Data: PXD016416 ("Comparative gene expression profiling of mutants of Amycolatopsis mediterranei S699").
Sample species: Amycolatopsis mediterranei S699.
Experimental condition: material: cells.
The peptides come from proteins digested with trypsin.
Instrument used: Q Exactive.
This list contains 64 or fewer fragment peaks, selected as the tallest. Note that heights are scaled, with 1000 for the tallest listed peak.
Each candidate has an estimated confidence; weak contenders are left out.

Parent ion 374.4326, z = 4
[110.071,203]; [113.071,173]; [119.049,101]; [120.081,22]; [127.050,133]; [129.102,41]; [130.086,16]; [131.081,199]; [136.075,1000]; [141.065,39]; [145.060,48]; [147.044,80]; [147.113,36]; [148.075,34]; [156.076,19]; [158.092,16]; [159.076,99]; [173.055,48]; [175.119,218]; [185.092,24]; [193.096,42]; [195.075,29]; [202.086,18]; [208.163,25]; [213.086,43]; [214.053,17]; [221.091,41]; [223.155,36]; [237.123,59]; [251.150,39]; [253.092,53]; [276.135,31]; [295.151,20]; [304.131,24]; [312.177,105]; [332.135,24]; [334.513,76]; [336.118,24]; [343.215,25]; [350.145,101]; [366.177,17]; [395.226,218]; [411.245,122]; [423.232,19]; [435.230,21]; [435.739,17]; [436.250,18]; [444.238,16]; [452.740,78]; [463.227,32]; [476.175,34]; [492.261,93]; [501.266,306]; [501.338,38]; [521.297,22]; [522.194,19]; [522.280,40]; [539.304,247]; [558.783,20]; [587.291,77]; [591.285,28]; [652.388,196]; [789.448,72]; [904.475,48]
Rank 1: GTYGDPDHIQVHR 0.99
PTMs: none | Elemental formula: C64H95N21O21 | Error: +0.1 ppm | Explained intensity: 80% | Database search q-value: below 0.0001 | Source protein: LmbE family protein (RAM_03225, A0A9R0NR70) | Position in protein: 127-139 | Organism: Amycolatopsis mediterranei | Precursor neutral mass: 1493.701 Da | Order taken from the database: G1-T2
Ion assignments: y1 +R (175.119), y2 +H (312.177), y3 +V (411.245), y4 +Q (539.304), y5 +I (652.388), y6 +H (789.448), y6^2 (395.226), y7 +D (904.475), y7^2 (452.740), y8^2 +P (501.266), y8^3 (334.513), y9^2 +D (558.783), y10^2 +G (587.291), b2 +GT (159.076), y1-NH3 (158.092), y2-NH3 (295.151), y4-H2O (521.297), y4-NH3 (522.280), y8-H2O^2 (492.261), b2-H2O (141.065), b3-H2O (304.131), b5-H2O (476.175), a2 (131.081), internal GD-CO (145.060), internal GD (173.055), internal DP-CO (185.092), internal YG-CO (193.096), internal DP (213.086), internal YG (221.091), internal HI-CO (223.155), internal HI (251.150), internal DH (253.092), internal YGD (336.118), internal PDH (350.145), internal DHI (366.177), internal PDHI (463.227), internal PDHIQ (591.285), immonium H (110.071), immonium Y (136.075)